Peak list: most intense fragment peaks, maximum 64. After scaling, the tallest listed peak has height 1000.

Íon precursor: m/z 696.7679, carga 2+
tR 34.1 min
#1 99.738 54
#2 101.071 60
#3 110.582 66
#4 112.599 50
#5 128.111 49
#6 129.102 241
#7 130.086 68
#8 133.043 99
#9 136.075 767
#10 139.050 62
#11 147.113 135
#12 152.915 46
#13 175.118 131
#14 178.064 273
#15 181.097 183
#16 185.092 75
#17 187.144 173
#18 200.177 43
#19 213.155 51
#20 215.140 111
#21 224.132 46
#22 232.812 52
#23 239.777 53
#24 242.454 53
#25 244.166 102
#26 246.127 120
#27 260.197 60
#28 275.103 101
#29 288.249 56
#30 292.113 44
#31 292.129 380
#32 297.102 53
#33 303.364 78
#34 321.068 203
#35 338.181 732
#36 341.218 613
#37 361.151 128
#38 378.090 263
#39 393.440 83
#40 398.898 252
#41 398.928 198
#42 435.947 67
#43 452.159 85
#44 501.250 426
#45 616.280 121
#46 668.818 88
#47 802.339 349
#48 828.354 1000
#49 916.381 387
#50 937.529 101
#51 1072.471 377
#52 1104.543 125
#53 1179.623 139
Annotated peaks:
y(1)	175.12
y(2)	338.18
y(6)	802.34
y(7)	916.38
y(9)	1072.47
b(2)	321.07
b(3)	378.09
a(1)	133.04
imm Y	136.08
Call: C[+57.0215]C[+57.0215]GVNGYEDYR (prob. 0.99)
Modifications: carbamidomethylation on C1 and carbamidomethylation on C2
Cleavages seen: 6 of 10
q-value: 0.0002
Source protein: Tetraspanin (Q86D97)
Observed mass: 1391.521 Da
Likely also present: YQC[+57.0215]LPDDC[+57.0215]PPK (2+), giving y(1) 147.11, y(2) 244.17, b(2) 292.13, y(3) 341.22, b(3) 452.16, y(4) 501.25, y(7) 828.35

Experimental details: Origin (species): Schistosoma mansoni. The sample: material: esophageal fragment of adult worm; time: adult, 45 days after mouse infection. Protease: trypsin. MS instrument: Q Exactive HF.